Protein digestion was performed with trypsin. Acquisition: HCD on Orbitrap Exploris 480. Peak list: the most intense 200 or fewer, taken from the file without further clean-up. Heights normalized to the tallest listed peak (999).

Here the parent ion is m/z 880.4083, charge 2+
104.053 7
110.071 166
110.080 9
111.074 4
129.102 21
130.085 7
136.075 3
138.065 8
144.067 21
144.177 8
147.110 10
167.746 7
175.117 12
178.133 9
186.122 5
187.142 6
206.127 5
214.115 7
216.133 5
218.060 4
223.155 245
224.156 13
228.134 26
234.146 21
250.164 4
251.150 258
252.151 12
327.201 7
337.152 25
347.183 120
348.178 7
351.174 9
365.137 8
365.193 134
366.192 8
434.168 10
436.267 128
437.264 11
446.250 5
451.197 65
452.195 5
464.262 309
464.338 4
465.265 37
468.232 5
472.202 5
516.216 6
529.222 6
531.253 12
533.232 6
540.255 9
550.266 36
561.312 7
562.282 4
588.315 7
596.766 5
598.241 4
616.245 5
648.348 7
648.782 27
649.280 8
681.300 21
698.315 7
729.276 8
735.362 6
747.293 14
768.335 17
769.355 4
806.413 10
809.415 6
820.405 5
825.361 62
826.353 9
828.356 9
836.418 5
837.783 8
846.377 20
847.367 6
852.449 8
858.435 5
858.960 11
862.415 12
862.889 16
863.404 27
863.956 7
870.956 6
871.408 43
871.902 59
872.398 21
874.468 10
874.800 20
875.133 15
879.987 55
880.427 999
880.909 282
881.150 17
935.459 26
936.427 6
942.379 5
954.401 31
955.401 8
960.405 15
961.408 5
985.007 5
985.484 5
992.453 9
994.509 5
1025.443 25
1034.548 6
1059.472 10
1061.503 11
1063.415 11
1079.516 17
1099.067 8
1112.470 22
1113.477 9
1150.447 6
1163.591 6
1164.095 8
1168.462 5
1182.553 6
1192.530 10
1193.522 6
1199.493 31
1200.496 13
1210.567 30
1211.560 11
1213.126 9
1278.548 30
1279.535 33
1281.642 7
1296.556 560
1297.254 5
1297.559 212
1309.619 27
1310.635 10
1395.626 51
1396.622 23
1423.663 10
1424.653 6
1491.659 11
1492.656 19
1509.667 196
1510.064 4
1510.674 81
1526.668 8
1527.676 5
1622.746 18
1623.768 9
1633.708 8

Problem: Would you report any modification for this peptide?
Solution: Nope.

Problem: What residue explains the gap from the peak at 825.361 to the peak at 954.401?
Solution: Observed difference: 129.040. Matching residue: glutamate (E). Residue mass: 129.043.

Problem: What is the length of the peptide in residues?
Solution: The peptide is 17 residues long.

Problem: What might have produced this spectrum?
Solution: HINVPSSAEGSMVNCSK
Reliability: 99%

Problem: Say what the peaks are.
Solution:
mz,ion
104.053,imm. M
110.071,imm. H
111.074,imm. H isotope
129.102,y1-H2O
130.085,y1-NH3
147.110,y1
216.133,y2-H2O
218.060,int NC
223.155,a2
228.134,int IN
234.146,y2
251.150,b2
327.201,int INV
337.152,y3
347.183,b3-H2O
365.193,b3
434.168,y4-NH3
436.267,a4
446.250,b4-H2O
451.197,y4
464.262,b4
465.265,b4 isotope
468.232,b9 2+
472.202,int PSSAE
529.222,int PSSAEG
531.253,b11-H2O 2+
533.232,y5-NH3
540.255,b11 2+
550.266,y5
561.312,b5
648.348,b6
648.782,y13 2+
649.280,y13 2+ isotope
681.300,y6
698.315,y14 2+
768.335,y7
806.413,b8
825.361,y8
871.408,parent-H2O 2+
871.902,parent-NH3 2+
872.398,parent-NH3 2+ isotope
935.459,b9
954.401,y9
955.401,y9 isotope
1025.443,y10
1061.503,b11-H2O
1079.516,b11
1112.470,y11
1113.477,y11 isotope
1182.553,a12
1192.530,b12-H2O
1199.493,y12
1200.496,y12 isotope
1210.567,b12
1211.560,b12 isotope
1278.548,y13-H2O
1279.535,y13-NH3
1296.556,y13
1297.559,y13 isotope
1309.619,b13
1395.626,y14
1396.622,y14 isotope
1423.663,b14
1491.659,y15-H2O
1492.656,y15-NH3
1509.667,y15
1510.674,y15 isotope
1526.668,b15
1527.676,b15 isotope
1622.746,y16

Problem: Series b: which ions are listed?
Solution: b2, b3, b4, b5, b6, b8, b9, b11, b12, b13, b14 and b15.

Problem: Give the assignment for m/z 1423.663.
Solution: The ion at m/z 1423.663 is b14, corresponding to the first 14 residues (HINVPSSAEGSMVN), charge 1+.

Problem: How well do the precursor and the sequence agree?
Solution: Expected m/z 880.4087; deviation -0.5 ppm.